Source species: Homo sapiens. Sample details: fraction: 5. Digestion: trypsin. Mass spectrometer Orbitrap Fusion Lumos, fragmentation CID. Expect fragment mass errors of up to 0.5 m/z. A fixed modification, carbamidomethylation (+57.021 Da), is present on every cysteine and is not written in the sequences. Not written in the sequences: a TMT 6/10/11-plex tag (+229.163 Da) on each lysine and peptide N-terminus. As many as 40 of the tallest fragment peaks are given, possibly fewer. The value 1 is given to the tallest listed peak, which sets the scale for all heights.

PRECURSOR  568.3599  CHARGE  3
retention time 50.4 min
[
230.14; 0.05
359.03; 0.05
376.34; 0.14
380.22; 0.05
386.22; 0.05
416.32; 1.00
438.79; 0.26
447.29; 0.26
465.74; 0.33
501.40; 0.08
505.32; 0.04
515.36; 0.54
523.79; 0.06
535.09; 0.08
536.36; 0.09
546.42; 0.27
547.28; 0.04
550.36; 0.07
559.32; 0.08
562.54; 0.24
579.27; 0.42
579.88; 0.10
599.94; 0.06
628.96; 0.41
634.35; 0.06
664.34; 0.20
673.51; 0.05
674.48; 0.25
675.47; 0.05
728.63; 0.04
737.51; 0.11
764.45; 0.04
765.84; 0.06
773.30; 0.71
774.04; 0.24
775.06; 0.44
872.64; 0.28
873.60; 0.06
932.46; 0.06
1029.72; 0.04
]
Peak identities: 376.34 y1 +K; 447.29 y2 +A; 546.42 y3 +V; 674.48 y4 +Q; 872.64 y6 +VV; 416.32 b3++ +EKD; 465.74 b4++ +V; 1029.72 b5 +V; 515.36 b5++; 579.27 b6++ +Q; 628.96 b7++ +V; 664.34 b8++ +A; 562.54 prec-H2O+++; 547.28 y3 iso1; 675.47 y4 iso1; 873.60 y6 iso1
Leading candidate: EKDVVQVAK
Match confidence: 0.99
Chemical formula: C68[13C]12H138N15[15N]3O21
Precursor error: -1.1 ppm
Intensity explained: 61%
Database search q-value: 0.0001
Protein's organism: Homo sapiens
Precursor neutral mass: 1702.058 Da
Order not shown by the fragments: E1-D3